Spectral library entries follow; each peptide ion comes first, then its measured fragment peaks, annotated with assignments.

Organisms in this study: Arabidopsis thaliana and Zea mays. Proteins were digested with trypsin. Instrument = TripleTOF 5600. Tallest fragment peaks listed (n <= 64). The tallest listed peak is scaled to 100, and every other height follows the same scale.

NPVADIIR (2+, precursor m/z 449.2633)
129.107   7
169.137   7 "int PV-CO"
175.123   8 "y1"
184.111   5 "a2"
195.076   5 "b2-NH3"
197.134   5 "int PV"
203.107   11
212.105   12 "b2"
231.099   6
249.130   4
250.157   6 "y4-NH3 2+"
252.158   5
262.152   5
266.158   4
277.120   8
278.156   20
288.204   13 "y2"
293.162   7 "b3-H2O"
294.153   15 "b3-NH3"
300.174   5
306.149   6
311.172   13 "b3"
311.196   5
365.179   4 "b4-NH3"
382.206   4 "b4"
399.246   4
401.293   45 "y3"
421.174   18
431.743   5
432.238   49
432.728   4
432.751   7
440.258   6 "precursor-H2O 2+"
440.741   4 "precursor-NH3 2+"
440.761   7
463.198   8
492.806   5
493.826   4
516.319   49 "y4"
516.348   6
534.249   4
542.296   4
549.323   6
569.350   5 "y5-H2O"
587.330   20
587.357   100 "y5"
587.391   11
597.352   4
660.401   7
686.399   12
686.427   51 "y6"
686.455   11
687.421   5 "y6 iso1"
696.400   7
783.466   6
783.474   30 "y7"
783.505   21
821.458   12
983.634   5
985.613   8
1093.633   5
1095.630   10
1096.657   5
1114.652   5
Estimated probability: 99%

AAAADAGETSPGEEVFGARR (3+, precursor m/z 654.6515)
115.090   22 "a2"
143.084   42 "b2"
169.102   12
214.119   45 "b3"
214.132   17
240.144   9
257.170   12
258.112   24 "int AAD"
258.125   12
284.133   9
285.160   10 "b4"
288.124   8 "int GET"
301.150   7
329.153   29
354.173   7
355.167   13
372.183   9 "a5"
382.176   13 "b5-H2O"
382.194   9
400.186   34 "b5"
413.168   9 "int PGEE"
471.206   9 "b6"
475.243   7
556.292   10
559.319   10
559.800   12
589.336   12 "y5-NH3"
602.806   12 "y11 2+"
603.327   15
606.359   10 "y5"
688.390   9 "y6-NH3"
717.850   11 "y13 2+"
717.911   9
718.380   9
737.378   10 "y14-H2O 2+"
781.885   47 "y15 2+"
830.891   9 "y16-NH3 2+"
839.353   9
839.410   24 "y16 2+"
868.458   16
868.528   10
874.962   16
910.392   12
910.417   13 "y18 2+"
910.490   10
910.938   19
910.956   15
961.436   9
961.495   7
1003.498   16 "y9-NH3"
1057.556   12
1100.559   16 "y10-NH3"
1101.540   9
1117.572   37 "y10"
1305.658   62 "y12"
1416.747   9
1491.707   81 "y14"
1491.747   100
1561.635   10
1562.817   69 "y15"
1563.740   29
1677.761   81 "y16"
1677.862   51
1748.810   54 "y17"
Estimated probability: 99%

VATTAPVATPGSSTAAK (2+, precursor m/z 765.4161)
171.116   6 "b2"
173.096   9
238.123   11 "int TPG-H2O"
242.146   9
254.155   6 "b3-H2O"
256.127   12 "int TPG"
256.141   12
268.168   11 "int APV"
272.165   13 "b3"
309.160   7
310.188   9
311.170   14
325.196   7
327.162   19
337.195   16
345.169   6
345.191   16
355.194   13 "b4-H2O"
369.221   7 "int TAPV"
390.235   7 "y4"
398.237   7
408.219   15
408.241   12
416.254   14 "a5"
426.234   15 "b5-H2O"
426.264   6
444.248   10 "b5"
465.227   6
483.224   6
501.237   7 "int PGSSTA"
554.254   4
564.309   4 "y6"
572.271   15
592.318   5
611.309   6
621.341   7 "y7"
652.345   4
655.336   4
700.351   8 "y8-H2O"
718.370   46 "y8"
718.390   46
718.408   13
775.428   7
819.437   21 "y9"
820.420   7
833.421   5
869.450   6
872.471   5 "y10-H2O"
890.451   24 "y10"
890.475   9
891.482   10 "b10-H2O"
989.524   10 "y11"
990.557   8
1042.578   8
1068.574   6 "y12-H2O"
1068.637   6
1069.550   6 "y12-NH3"
1086.564   67 "y12"
1086.601   100
1086.618   8
1086.671   18
1157.613   22 "y13"
1258.704   4 "y14"
1529.785   14
Estimated probability: 99%

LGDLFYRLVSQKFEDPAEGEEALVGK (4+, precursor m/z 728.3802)
120.085   21
171.111   13 "b2"
204.142   53 "y2"
229.125   21
286.147   58 "b3"
298.103   13
298.140   19 "int PAE"
303.206   29 "y3"
303.225   13
316.128   22
330.148   16
371.230   20 "a4"
399.223   14 "b4"
405.218   12 "int KFE"
413.168   13 "int EDPA"
413.243   12 "int EALV"
416.285   27 "y4"
416.307   19
433.219   13 "b7 2+"
455.235   13
480.177   15
487.322   40 "y5"
487.348   25
570.838   13
616.375   48 "y6"
619.375   14
710.330   13
735.338   22
745.416   32 "y7"
802.409   17
802.446   100 "y8"
849.461   14
865.447   25 "b7"
875.487   14
876.520   14
894.495   14
903.429   19
906.446   17 "b15 2+"
907.509   26
911.508   13
913.468   30 "y9-H2O"
930.501   18
931.448   19 "y9"
931.501   38
932.480   41
933.450   13
936.527   14
978.539   30 "b8"
990.554   17 "b17 2+"
1050.606   13
1077.607   46 "b9"
1081.543   35 "y11-H2O"
1099.572   40 "y11"
1101.579   13 "y20 2+"
1179.654   13
1292.778   12
1293.745   13
1412.754   13
1453.784   13
1490.689   13 "y14"
1526.823   23
1698.878   41
1811.982   77 "b15"
1979.984   47 "b17"
Estimated probability: 99%

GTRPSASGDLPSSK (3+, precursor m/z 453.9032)
129.112   12 "immonium R"
145.066   12 "int SG"
201.128   12
226.125   10
234.150   12 "y2"
260.089   12 "int SGD"
315.178   18 "b3"
323.142   20
329.181   38 "b7 2+"
331.170   12
418.231   100 "y4"
418.253   30
426.899   15
445.279   33
446.289   7
447.901   20 "precursor-H2O 3+"
457.220   15
470.211   13
509.234   12
516.306   26
516.331   45
517.325   40
531.308   56 "y5"
531.342   24
532.327   8
542.307   24 "a6"
552.293   12 "b6-H2O"
560.283   15
570.285   21
570.306   48 "b6"
570.336   12
584.323   12
627.362   17
628.365   21
646.342   27 "y6"
646.382   15
657.339   41 "b7"
703.355   36 "y7"
703.385   72
714.370   15 "b8"
741.435   30
743.452   10
790.389   17 "y8"
790.423   20
790.460   13
811.378   44 "b9-H2O"
829.392   69 "b9"
829.437   12
830.379   15
830.422   17
906.522   28
942.481   18 "b10"
983.489   12
1035.519   10
1052.503   9
1071.522   9
1132.503   12
Estimated probability: 99%

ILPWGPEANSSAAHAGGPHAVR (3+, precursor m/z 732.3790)
125.083   16
199.187   31 "a2"
256.147   50
284.145   89
341.175   16
342.175   16
351.150   12
374.218   12
412.193   12
424.185   12
451.243   17 "y9 2+"
454.249   17 "int LPWG"
473.272   16
579.324   27 "y5"
603.291   18
638.273   16
656.995   61 "y20 3+"
657.648   16
666.333   16 "y14 2+"
693.357   36 "y7"
693.405   33
698.334   16
701.877   38 "y15 2+"
764.421   95 "y8"
797.415   37
843.396   44 "y18 2+"
843.442   33
878.472   16
901.489   34 "y9"
936.459   33 "y19 2+"
936.921   18
976.985   17
984.972   17 "y20 2+"
985.486   66
993.432   16
1044.589   22
1068.492   22
1079.465   12
1130.578   11 "y12"
1131.646   11
1217.648   23 "y13"
1218.593   11
1276.574   33
1331.663   22 "y14"
1628.811   82 "y17"
1686.814   100
Estimated probability: 99%